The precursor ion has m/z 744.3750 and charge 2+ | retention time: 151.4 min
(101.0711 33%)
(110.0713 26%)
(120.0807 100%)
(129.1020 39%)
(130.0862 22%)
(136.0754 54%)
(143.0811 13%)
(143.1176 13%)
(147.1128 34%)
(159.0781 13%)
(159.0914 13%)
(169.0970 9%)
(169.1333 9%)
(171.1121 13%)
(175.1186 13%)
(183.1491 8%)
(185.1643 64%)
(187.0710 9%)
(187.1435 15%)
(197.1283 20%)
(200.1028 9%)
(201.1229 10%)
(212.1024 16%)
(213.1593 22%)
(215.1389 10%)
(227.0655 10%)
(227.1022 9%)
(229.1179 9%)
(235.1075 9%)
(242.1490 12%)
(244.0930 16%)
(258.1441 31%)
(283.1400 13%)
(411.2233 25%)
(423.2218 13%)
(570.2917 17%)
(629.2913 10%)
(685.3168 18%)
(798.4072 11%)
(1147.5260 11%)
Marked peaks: 147.11 is y1, 423.22 is y3, 570.29 is y4, 685.32 is y5, 798.41 is y6, 1147.53 is y9, 213.16 is b2, 129.10 is y1-H2O, 130.09 is y1-NH3, 258.14 is y2-H2O, 629.29 is y10-H2O^2, 185.16 is a2, 201.12 is int. LD-CO, 229.12 is int. LD, 235.11 is int. SF, 242.15 is int. LQ, 244.09 is int. QD, 101.07 is immonium Q, 120.08 is immonium F
Suggested sequence: VLQDSFLDFFEK
ID confidence: 99%
Mass error: +0.7 ppm; Intensity explained: 60%; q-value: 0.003; Precursor neutral mass: 1486.735 Da

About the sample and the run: Material from Saccharomycopsis capsularis was analysed. Experimental condition: strain: NRRL Y-17639; genotype: tRNA-Leu(CAG) deletion; material: cells; medium: YPD agar; time: 3 days vegetative growth. Digestion of the proteins employed trypsin. Fragmentation was carried out by HCD, with Q Exactive as the instrument.